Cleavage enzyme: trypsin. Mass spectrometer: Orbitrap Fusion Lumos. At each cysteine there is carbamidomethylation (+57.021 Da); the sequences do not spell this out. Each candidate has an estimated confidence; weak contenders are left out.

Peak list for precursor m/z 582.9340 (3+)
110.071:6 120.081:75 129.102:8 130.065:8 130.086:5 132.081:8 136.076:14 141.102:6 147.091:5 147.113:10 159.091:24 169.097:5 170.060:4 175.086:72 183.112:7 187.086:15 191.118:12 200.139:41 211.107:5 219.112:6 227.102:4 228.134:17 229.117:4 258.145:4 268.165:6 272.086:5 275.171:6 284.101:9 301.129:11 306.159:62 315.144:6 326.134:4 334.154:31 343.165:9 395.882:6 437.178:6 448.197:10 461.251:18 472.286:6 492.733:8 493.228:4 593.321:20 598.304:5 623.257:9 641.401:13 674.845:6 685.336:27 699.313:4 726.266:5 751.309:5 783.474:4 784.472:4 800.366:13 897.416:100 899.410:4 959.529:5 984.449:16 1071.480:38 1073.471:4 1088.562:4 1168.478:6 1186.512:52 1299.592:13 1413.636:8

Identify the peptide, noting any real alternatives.
FWNLDSSPDSHWQK
Estimated confidence: confident

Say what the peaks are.
y7 = 897.416 | F immonium = 120.081 | a2 = 306.159 | y10 = 1186.512 | internal NL-CO = 200.139 | y9 = 1071.480 | b2 = 334.154 | y5 = 685.336 | W immonium = 159.091 | y3 = 461.251 | internal NL = 228.134 | y8 = 984.449 | y6 = 800.366 | y11 = 1299.592 | internal WN = 301.129 | y1 = 147.113 | b3 = 448.197 | internal PDSHW = 623.257 | y12 = 1413.636 | y1-H2O = 129.102 | y8^2 = 492.733 | internal PDSH = 437.178 | y2 = 275.171 | H immonium = 110.071 | internal WQ = 315.144 | y1-NH3 = 130.086 | y4 = 598.304 | internal PDSHWQ = 751.309 | y2-NH3 = 258.145 | internal LD = 229.117

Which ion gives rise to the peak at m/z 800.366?
The signal at m/z 800.366 is annotated y6: the last 6 residues (DSHWQK), charge 1+.

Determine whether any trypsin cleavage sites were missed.
Missed sites: 0.

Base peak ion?
m/z 897.416 corresponds to y7, i.e. the last 7 residues (PDSHWQK), charge 1+.